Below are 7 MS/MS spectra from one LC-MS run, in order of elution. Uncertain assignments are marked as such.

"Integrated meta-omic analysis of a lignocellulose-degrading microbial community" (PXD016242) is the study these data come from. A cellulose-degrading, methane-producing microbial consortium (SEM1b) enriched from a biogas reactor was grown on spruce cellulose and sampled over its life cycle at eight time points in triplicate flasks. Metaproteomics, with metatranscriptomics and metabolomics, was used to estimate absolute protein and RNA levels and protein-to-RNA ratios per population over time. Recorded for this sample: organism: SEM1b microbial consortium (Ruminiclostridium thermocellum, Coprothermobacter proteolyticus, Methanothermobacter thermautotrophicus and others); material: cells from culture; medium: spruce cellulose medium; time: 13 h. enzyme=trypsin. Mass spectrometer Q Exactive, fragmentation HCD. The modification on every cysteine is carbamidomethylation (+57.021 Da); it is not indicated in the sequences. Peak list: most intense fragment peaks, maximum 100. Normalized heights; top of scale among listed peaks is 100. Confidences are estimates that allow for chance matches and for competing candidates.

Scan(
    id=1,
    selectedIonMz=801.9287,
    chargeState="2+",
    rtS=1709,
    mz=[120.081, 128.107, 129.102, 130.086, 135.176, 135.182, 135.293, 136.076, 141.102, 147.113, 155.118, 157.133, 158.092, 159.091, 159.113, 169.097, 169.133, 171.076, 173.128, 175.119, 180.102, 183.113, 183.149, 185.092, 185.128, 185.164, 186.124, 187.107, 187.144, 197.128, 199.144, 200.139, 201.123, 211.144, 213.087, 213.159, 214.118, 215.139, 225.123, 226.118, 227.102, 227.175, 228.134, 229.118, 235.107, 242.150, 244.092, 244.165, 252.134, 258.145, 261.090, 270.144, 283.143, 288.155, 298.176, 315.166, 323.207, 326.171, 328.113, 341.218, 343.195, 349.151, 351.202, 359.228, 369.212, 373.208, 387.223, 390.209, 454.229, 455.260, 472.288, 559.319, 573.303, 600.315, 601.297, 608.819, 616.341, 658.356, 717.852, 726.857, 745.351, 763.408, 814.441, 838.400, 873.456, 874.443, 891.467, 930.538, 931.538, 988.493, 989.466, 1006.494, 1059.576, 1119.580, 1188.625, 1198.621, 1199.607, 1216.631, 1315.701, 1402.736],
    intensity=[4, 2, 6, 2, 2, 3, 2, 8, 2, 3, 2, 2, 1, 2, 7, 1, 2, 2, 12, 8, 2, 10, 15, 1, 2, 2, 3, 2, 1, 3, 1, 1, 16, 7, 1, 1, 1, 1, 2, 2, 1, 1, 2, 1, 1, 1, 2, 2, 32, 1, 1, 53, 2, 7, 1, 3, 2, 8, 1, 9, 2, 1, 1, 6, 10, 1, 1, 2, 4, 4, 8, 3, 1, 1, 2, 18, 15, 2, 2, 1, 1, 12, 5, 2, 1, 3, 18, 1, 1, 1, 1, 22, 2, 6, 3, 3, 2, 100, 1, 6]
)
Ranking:
1. SINVEEGTTILQAAR with an M+1 precursor (confidence 40%)
2. other (confidence 60%)
Fragment matches: y(1) = 175.119, y(9) = 930.538, y(10) = 1059.576, y(11) = 1188.625, b(2) = 201.123, b(3) = 315.166, y(1)-NH3 = 158.092, b(2)-H2O = 183.113, a(2) = 173.128, y(9) M+1 = 931.538

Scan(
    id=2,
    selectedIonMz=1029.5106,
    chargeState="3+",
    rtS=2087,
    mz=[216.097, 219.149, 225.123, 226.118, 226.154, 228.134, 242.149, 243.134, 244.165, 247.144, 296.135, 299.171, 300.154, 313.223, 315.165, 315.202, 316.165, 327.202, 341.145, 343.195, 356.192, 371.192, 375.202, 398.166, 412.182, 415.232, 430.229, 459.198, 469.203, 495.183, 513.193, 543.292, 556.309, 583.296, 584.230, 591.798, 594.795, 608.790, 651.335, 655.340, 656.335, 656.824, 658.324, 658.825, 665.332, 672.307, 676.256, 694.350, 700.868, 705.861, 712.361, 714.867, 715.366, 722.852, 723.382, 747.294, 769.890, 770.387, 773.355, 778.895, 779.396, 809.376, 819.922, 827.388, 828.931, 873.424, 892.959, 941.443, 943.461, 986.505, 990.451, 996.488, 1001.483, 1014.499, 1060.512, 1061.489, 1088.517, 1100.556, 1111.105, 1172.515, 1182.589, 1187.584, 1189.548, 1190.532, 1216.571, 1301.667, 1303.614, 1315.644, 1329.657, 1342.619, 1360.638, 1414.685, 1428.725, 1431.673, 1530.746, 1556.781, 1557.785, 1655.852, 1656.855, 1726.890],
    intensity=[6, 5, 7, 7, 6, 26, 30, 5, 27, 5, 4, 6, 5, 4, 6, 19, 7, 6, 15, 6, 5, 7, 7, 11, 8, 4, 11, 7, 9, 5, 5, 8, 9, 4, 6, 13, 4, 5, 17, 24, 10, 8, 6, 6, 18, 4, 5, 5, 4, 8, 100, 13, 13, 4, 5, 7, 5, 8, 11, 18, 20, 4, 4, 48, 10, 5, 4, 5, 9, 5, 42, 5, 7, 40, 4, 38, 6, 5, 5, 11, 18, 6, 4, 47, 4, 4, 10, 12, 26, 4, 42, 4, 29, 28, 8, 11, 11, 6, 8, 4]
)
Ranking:
1. LQTNVYSHAPAFVQVAGIEAYN[Deamidated]GPQDAPK (confidence 99%)
Elemental formula: C139H208N36O44; From protein: Aminotransferase (COPRO5265_1194, B5Y9Q5)
Fragment matches: y(2) = 244.165, y(3) = 315.202, y(4) = 430.229, y(6) = 655.340, y(7) = 712.361, y(8) = 827.388, y(9) = 990.451, y(10) = 1061.489, y(11) = 1190.532, y(12) = 1303.614, y(13) = 1360.638, y(14) = 1431.673, y(15) = 1530.746, y(25)++ = 1315.644, b(2) = 242.149, b(3) = 343.195, b(5) = 556.309, b(8) = 943.461, b(9) = 1014.499, b(11) = 1182.589, b(11)++ = 591.798, b(12) = 1329.657, b(12)++ = 665.332, b(13) = 1428.725, b(13)++ = 714.867, b(14) = 1556.781, b(14)++ = 778.895, b(15) = 1655.852, b(16) = 1726.890, y(2)-H2O = 226.154, y(7)-H2O = 694.350, y(8)-H2O = 809.376, y(11)-H2O = 1172.515, y(13)-H2O = 1342.619, y(13)-NH3++ = 672.307, y(27)-NH3++ = 1414.685, b(2)-NH3 = 225.123, b(9)-H2O = 996.488, b(12)-NH3++ = 656.824, b(13)-H2O++ = 705.861, b(14)-H2O++ = 769.890, b(14)-NH3++ = 770.387, b(15)-NH3++ = 819.922, a(9) = 986.505, a(12) = 1301.667, internal TN = 216.097, internal FV-CO = 219.149, internal PQ = 226.118, internal VQ = 228.134, internal IE = 243.134, internal FV = 247.144, internal SHA = 296.135, internal QVA = 299.171, internal GIE = 300.154, internal TNV = 315.165, internal PAF = 316.165, internal VQV = 327.202, internal PQD = 341.145, internal QVAG = 356.192, internal AGIE = 371.192, internal FVQ = 375.202, internal N[Deamidated]GPQ = 398.166, internal PQDA = 412.182, internal PAFV = 415.232, internal YSHA = 459.198, internal PAFVQ = 543.292, b(13)++ M+1 = 715.366, b(14)++ M+1 = 779.396, b(14) M+1 = 1557.785, b(15) M+1 = 1656.855

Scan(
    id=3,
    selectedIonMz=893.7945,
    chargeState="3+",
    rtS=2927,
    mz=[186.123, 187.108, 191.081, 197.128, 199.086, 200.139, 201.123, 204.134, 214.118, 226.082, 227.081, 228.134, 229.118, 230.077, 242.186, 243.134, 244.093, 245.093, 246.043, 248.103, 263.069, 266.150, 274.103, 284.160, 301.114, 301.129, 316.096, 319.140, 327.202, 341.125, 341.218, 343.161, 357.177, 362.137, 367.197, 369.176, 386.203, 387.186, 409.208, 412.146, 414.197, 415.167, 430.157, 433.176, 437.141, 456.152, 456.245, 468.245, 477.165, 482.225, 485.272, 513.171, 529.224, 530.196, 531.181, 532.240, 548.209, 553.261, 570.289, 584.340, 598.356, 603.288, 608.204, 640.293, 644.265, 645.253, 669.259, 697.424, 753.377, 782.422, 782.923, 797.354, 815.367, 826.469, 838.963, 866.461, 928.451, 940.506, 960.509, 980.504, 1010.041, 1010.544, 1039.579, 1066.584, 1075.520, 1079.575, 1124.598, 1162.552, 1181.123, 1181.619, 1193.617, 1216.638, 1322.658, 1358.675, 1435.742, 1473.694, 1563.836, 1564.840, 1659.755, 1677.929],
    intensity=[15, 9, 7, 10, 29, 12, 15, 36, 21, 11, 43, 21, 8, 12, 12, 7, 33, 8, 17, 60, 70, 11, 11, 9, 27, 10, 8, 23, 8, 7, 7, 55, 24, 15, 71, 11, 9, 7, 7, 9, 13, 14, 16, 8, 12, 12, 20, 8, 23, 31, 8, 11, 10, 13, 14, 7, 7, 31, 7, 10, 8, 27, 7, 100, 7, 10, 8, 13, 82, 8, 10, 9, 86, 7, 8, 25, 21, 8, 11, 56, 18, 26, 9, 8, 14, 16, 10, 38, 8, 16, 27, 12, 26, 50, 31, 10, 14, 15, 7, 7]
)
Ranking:
1. GW[Trp->Kynurenin]ANDIVNELKLENVNIISADYGK (confidence 90%)
Elemental formula: C118H187N31O40; From protein: phosphoserine transaminase (Cthe_0295, A3DC54)
Fragment matches: y(2) = 204.134, y(3) = 367.197, y(4) = 482.225, y(5) = 553.261, y(6) = 640.293, y(7) = 753.377, y(8) = 866.461, y(9) = 980.504, y(10) = 1079.575, y(11) = 1193.617, y(12) = 1322.658, y(13) = 1435.742, y(14) = 1563.836, y(14)++ = 782.422, y(15)++ = 838.963, y(17)++ = 960.509, y(18)++ = 1010.041, y(19)++ = 1066.584, y(21)++ = 1181.123, y(22)++ = 1216.638, b(2) = 248.103, b(3) = 319.140, b(5) = 548.209, y(2)-H2O = 186.123, y(2)-NH3 = 187.108, b(3)-H2O = 301.129, b(5)-H2O = 530.196, b(5)-NH3 = 531.181, b(6)-NH3 = 644.265, internal NI-CO = 200.139, internal IS = 201.123, internal VN = 214.118, internal NE-H2O = 226.082, internal NI = 228.134, internal DI = 229.118, internal ND = 230.077, internal LK = 242.186, internal EL = 243.134, internal NE = 244.093, internal SAD = 274.103, internal AND = 301.114, internal IVN = 327.202, internal NII = 341.218, internal NDI = 343.161, internal NEL = 357.177, internal ISAD = 387.186, internal ANDI = 414.197, internal IVNE = 456.245, internal NELK = 485.272, y(14)++ M+1 = 782.923, y(18)++ M+1 = 1010.544, y(21)++ M+1 = 1181.619, y(14) M+1 = 1564.840

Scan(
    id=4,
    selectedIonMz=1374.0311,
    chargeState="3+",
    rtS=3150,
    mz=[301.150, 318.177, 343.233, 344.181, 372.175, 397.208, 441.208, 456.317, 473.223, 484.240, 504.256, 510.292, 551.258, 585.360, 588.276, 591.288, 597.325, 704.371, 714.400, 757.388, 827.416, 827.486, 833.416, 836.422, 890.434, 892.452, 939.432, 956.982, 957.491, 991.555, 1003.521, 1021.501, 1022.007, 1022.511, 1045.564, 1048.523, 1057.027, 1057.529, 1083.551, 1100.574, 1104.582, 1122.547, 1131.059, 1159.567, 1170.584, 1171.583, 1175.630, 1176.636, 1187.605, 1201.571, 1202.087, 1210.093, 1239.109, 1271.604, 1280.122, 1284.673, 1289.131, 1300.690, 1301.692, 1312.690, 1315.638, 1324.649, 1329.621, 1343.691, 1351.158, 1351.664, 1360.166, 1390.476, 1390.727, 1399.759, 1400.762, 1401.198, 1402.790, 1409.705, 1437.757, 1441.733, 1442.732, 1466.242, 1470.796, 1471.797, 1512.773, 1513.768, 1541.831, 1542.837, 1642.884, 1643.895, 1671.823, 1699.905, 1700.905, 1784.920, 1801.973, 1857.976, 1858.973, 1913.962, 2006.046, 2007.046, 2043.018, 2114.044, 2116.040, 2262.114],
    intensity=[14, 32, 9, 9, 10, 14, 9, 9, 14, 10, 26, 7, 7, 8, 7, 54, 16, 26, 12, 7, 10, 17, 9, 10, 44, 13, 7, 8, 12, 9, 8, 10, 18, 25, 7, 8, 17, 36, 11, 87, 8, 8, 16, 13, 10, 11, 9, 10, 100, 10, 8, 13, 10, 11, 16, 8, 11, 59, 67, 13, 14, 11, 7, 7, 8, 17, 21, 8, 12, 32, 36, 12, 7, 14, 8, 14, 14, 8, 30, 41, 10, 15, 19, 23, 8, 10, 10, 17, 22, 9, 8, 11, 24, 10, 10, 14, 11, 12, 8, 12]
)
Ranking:
1. KITIEEIYN[Deamidated]AHEAGTLEEAFGTGTAAVISPIGELSWNGK with an M+2 precursor (confidence 90%)
Elemental formula: C184H285N45O62; From protein: Branched-chain-amino-acid aminotransferase (Cthe_0856, A3DDR1)
Fragment matches: y(3) = 318.177, y(4) = 504.256, y(5) = 591.288, y(6) = 704.371, y(7) = 833.416, y(8) = 890.434, y(9) = 1003.521, y(10) = 1100.574, y(11) = 1187.605, y(12) = 1300.690, y(13) = 1399.759, y(14) = 1470.796, y(15) = 1541.831, y(16) = 1642.884, y(17) = 1699.905, y(19) = 1857.976, b(3) = 343.233, b(4) = 456.317, b(5) = 585.360, b(6) = 714.400, b(7) = 827.486, b(10) = 1176.636, b(12) = 1442.732, b(13) = 1513.768, b(13)++ = 757.388, b(15) = 1671.823, b(15)++ = 836.422, b(16) = 1784.920, b(17) = 1913.962, b(17)++ = 957.491, b(18) = 2043.018, b(18)++ = 1022.007, b(19) = 2114.044, b(19)++ = 1057.529, b(20)++ = 1131.059, b(21)++ = 1159.567, b(22)++ = 1210.093, b(24)++ = 1289.131, b(25)++ = 1324.649, b(26)++ = 1360.166, b(27)++ = 1409.705, b(28)++ = 1466.242, y(3)-NH3 = 301.150, y(6)-NH3++ = 344.181, y(10)-NH3 = 1083.551, y(11)-NH3 = 1170.584, y(18)-NH3++ = 892.452, b(15)-H2O++ = 827.416, b(19)-H2O++ = 1048.523, b(20)-NH3++ = 1122.547, b(22)-NH3++ = 1201.571, b(24)-H2O++ = 1280.122, b(25)-H2O++ = 1315.638, b(26)-H2O++ = 1351.158, b(26)-NH3++ = 1351.664, b(27)-NH3++ = 1401.198, internal IEE = 372.175, internal PIGE = 397.208, internal TIEE = 473.223, internal PIGEL = 510.292, internal PIGELS = 597.325, b(18)++ M+1 = 1022.511, y(11)-NH3 M+1 = 1171.583, y(12) M+1 = 1301.692, y(13) M+1 = 1400.762, y(14) M+1 = 1471.797, y(15) M+1 = 1542.837, y(16) M+1 = 1643.895, y(17) M+1 = 1700.905, y(19) M+1 = 1858.973

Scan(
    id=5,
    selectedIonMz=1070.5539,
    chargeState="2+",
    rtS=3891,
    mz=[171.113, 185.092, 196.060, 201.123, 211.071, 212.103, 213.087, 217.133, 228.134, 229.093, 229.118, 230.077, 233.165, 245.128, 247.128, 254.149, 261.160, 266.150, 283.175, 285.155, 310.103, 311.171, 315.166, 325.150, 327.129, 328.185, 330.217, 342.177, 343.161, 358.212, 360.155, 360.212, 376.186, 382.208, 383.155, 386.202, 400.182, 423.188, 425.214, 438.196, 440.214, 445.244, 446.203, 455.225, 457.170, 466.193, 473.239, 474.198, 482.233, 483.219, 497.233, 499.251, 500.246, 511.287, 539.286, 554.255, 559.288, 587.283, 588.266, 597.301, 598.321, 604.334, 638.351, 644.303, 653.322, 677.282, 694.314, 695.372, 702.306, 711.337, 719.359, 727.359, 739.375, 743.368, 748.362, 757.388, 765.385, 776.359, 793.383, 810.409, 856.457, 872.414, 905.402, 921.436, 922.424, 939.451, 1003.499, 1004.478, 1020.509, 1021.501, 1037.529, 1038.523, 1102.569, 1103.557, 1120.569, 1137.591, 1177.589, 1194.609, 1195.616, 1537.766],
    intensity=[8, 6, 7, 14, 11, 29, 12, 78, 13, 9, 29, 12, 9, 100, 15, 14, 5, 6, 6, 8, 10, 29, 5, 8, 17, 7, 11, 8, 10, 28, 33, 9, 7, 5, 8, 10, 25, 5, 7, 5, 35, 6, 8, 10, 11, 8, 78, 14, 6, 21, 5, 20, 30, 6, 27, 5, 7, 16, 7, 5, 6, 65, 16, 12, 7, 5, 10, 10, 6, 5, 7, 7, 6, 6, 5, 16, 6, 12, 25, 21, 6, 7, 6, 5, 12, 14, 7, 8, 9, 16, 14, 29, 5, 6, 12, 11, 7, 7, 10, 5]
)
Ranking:
1. ASLNNPNVEVVGINDPFIDL (confidence 99%)
Elemental formula: C95H150N24O32; From protein: Glyceraldehyde-3-phosphate dehydrogenase (Cthe_0137, A3DBP9)
Fragment matches: y(2) = 247.128, y(3) = 360.212, y(5) = 604.334, y(6) = 719.359, y(9) = 1003.499, y(10) = 1102.569, b(4) = 386.202, b(5) = 500.246, b(6) = 597.301, b(7) = 711.337, b(8) = 810.409, b(9) = 939.451, b(10) = 1038.523, b(11) = 1137.591, b(12) = 1194.609, y(2)-H2O = 229.118, b(3)-H2O = 254.149, b(5)-H2O = 482.233, b(5)-NH3 = 483.219, b(7)-NH3 = 694.314, b(8)-NH3 = 793.383, b(9)-H2O = 921.436, b(9)-NH3 = 922.424, b(10)-H2O = 1020.509, b(10)-NH3 = 1021.501, b(11)-NH3 = 1120.569, b(12)-NH3 = 1177.589, internal GIN = 285.155, internal PNV = 311.171, internal SLN = 315.166, internal NVE-H2O = 325.150, internal NDP = 327.129, internal VEV = 328.185, internal LNN = 342.177, internal NVE = 343.161, internal PFI = 358.212, internal DPF = 360.155, internal FID = 376.186, internal GIND = 400.182, internal NPNV = 425.214, internal PNVE = 440.214, internal DPFI = 473.239, internal NDPF = 474.198, internal PNVEV = 539.286, internal PNVEVV = 638.351, b(12) M+1 = 1195.616

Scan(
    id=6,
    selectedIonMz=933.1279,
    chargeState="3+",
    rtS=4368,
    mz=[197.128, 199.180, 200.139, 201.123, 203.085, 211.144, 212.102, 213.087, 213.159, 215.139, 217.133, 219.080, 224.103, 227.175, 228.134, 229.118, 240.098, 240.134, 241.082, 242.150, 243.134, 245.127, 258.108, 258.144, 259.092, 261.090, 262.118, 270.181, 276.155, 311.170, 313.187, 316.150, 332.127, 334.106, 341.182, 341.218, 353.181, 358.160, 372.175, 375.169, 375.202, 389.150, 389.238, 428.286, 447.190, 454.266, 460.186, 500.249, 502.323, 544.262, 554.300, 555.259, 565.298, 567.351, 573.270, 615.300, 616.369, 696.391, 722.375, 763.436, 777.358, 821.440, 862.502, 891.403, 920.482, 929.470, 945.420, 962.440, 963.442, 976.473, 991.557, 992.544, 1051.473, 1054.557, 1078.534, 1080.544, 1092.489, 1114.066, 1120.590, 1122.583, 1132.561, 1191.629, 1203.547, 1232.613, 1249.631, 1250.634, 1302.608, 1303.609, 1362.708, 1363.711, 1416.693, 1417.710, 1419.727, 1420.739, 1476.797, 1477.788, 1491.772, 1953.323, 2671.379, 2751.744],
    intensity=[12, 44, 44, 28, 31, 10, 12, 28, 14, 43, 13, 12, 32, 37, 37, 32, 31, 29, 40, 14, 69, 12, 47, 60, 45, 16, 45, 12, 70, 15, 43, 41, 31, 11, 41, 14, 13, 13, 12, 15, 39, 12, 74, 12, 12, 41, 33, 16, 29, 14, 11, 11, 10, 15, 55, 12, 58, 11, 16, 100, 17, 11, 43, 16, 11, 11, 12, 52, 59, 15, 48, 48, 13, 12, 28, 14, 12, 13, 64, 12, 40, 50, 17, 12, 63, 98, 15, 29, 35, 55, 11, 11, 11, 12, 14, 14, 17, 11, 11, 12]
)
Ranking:
1. AMEQLGFNAPSGVLLEEEVFNLMEK with an M+2 precursor (confidence 85%)
2. other (confidence 15%)
Elemental formula: C124H195N29O40S2; From protein: Amidohydrolase family (COPRO5265_1117, B5Y9H8)
Fragment matches: y(2) = 276.155, y(22)++ = 1232.613, b(2) = 203.085, b(3) = 332.127, b(4) = 460.186, b(5) = 573.270, b(7) = 777.358, b(8) = 891.403, b(9) = 962.440, b(12) = 1203.547, b(13) = 1302.608, y(2)-H2O = 258.144, b(5)-H2O = 555.259, b(9)-NH3 = 945.420, b(9) M+1 = 963.442, b(13) M+1 = 1303.609

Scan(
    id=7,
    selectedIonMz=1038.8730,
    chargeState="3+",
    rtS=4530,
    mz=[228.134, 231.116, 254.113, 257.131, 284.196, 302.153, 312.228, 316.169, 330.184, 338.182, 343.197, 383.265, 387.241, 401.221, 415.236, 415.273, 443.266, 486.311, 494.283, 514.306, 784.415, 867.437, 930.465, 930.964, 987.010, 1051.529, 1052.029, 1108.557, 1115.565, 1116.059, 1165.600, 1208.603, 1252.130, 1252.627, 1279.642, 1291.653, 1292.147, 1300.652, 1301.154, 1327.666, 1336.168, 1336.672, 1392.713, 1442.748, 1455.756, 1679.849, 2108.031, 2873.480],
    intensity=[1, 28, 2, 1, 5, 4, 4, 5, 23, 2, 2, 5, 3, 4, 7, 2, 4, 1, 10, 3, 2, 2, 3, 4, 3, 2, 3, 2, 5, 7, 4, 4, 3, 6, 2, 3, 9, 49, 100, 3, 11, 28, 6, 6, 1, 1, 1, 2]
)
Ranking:
1. MVVLAPSSVQELYELTVEAFNIADRYR with an M+1 precursor (confidence 99%)
Elemental formula: C140H221N35O43S; From protein: Pyruvate flavodoxin/ferredoxin oxidoreductase domain protein (Cthe_0866, A3DDS1)
Fragment matches: y(2) = 338.182, y(3) = 494.283, y(13)++ = 784.415, y(15)++ = 930.465, y(16)++ = 987.010, y(17)++ = 1051.529, y(18)++ = 1115.565, y(20)++ = 1208.603, y(21)++ = 1252.130, y(22)++ = 1300.652, y(23)++ = 1336.168, y(24)++ = 1392.713, b(2) = 231.116, b(3) = 330.184, b(4) = 443.266, b(5) = 514.306, y(9)-NH3 = 1108.557, y(11)-NH3 = 1336.672, y(14)-NH3 = 1679.849, y(22)-H2O++ = 1291.653, y(22)-NH3++ = 1292.147, y(23)-NH3++ = 1327.666, a(4) = 415.273, a(5) = 486.311, internal VQ = 228.134, internal VLA = 284.196, internal VVL = 312.228, internal VVLA = 383.265, y(15)++ M+1 = 930.964, y(17)++ M+1 = 1052.029, y(18)++ M+1 = 1116.059, y(21)++ M+1 = 1252.627, y(22)++ M+1 = 1301.154